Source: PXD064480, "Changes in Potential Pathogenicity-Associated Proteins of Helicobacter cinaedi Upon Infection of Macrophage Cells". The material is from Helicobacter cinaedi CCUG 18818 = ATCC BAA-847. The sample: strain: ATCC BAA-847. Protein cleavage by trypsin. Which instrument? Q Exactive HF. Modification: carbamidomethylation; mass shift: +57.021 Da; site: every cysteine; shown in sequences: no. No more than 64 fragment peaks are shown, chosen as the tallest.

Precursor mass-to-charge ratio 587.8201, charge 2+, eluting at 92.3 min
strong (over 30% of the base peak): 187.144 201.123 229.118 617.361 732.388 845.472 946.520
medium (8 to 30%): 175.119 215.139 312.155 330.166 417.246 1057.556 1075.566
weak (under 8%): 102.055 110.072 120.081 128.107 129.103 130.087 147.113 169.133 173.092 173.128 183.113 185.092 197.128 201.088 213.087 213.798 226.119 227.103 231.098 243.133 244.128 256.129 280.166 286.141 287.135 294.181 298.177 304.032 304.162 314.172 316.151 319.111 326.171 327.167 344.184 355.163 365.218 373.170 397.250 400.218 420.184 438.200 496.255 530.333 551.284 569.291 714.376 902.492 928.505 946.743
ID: VETLDSILER
ID confidence: 99%
Other candidates: none close
Chemical formula: C50H87N13O19 | Calculated monoisotopic mass: 1173.6241 Da | Precursor mass error: +1.3 ppm | Backbone bonds with an ion: 9 of 9 | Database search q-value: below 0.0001 | Protein match: Ferric uptake regulation protein (fur, A0AAI8MPE3) | Location: 7-16 | Neutral mass: 1173.626 Da | Residues the ladder does not order: none
Ion assignments:
ion	m/z
immonium E	102.055
y1+	175.119
internal-TL-CO	187.144
internal-TL-H2O	197.128
a2+	201.123
internal-ET-H2O	213.087
internal-TL	215.139
b2+	229.118
internal-ET	231.098
internal-LE	243.133
y2-NH3+	287.135
y2+	304.162
b3-H2O+	312.155
internal-LDS	316.151
internal-ETL-H2O	326.171
b3+	330.166
internal-ETL	344.184
y3-NH3+	400.218
y3+	417.246
y4+	530.333
y5+	617.361
y6-H2O+	714.376
y6+	732.388
y7+	845.472
y8-H2O+	928.505
y8+	946.520
y9-H2O+	1057.556
y9+	1075.566